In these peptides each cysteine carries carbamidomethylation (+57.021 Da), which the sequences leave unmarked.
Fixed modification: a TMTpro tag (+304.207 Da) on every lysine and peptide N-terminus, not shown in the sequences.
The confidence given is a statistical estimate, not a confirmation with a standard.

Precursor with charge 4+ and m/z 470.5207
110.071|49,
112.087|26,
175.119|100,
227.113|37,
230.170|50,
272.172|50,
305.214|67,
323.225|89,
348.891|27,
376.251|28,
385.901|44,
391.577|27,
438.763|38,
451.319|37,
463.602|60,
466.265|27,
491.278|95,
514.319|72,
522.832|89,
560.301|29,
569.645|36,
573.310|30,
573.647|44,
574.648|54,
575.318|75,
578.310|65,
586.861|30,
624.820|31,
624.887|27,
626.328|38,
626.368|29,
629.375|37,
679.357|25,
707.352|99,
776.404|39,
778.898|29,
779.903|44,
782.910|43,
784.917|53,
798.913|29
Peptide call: ADSEQPSKRPR (confidence 0.99)
Calculated mass: 1878.0569 Da
Precursor mass error: -1.7 ppm
Bonds covered: 7 of 10
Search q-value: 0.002
Species: Homo sapiens
Observed mass: 1878.054 Da
Order taken from the database: P6-R9
Interpreted peaks: Imm-R-NH3 112.087; y1 175.119; y2 272.172; tag ion 305.214; y6³⁺ 348.891; b1 376.251; y7³⁺ 391.577; y9³⁺ 463.602; precursor-NH3⁴⁺ 466.265; b2 491.278; y6-NH3²⁺ 514.319; y6²⁺ 522.832; b3-H2O 560.301; b3 578.310; y7²⁺ 586.861; a4 679.357; b4 707.352

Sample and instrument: The sample was sourced from Homo sapiens. Digestion protease: trypsin. The instrument was Orbitrap Exploris 480, and the fragmentation method was HCD.